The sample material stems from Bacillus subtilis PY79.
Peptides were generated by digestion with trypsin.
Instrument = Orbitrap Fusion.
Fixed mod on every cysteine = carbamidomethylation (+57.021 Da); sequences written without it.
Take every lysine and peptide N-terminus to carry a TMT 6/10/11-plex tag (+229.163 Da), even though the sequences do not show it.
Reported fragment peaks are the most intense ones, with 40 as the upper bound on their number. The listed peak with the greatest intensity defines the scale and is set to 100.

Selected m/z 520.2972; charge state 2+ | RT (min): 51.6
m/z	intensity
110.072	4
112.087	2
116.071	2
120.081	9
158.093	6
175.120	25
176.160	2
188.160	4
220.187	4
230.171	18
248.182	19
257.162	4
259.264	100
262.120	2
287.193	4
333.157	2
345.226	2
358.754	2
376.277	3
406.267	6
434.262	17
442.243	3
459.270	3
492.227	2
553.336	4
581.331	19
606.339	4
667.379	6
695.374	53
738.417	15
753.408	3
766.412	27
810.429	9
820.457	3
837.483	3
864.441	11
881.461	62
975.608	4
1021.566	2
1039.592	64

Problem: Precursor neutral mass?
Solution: 1038.580 Da = 2 × (m/z − 1.00728).

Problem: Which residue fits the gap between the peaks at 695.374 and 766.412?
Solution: Observed difference: 71.038. Matching residue: alanine (A). Residue mass: 71.037.

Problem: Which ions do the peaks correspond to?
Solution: 175.120 y1 +R | 345.226 y3 +AV | 459.270 y4 +N | 606.339 y5 +F | 753.408 y6 +F | 287.193 b1 +G | 434.262 b2 +F | 581.331 b3 +F | 695.374 b4 +N | 766.412 b5 +A | 158.093 y1-NH3 | 257.162 y2-NH3 | 442.243 y4-NH3 | 406.267 a2 | 553.336 a3 | 667.379 a4 | 738.417 a5 | 1039.592 parent | 333.157 internal FNA | 112.087 imm. R-NH3 | 120.081 imm. F | 230.171 tag ion

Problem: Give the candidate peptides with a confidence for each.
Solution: GFFNAVR
How sure: near certain

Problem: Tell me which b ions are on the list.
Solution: b1, b2, b3, b4 and b5.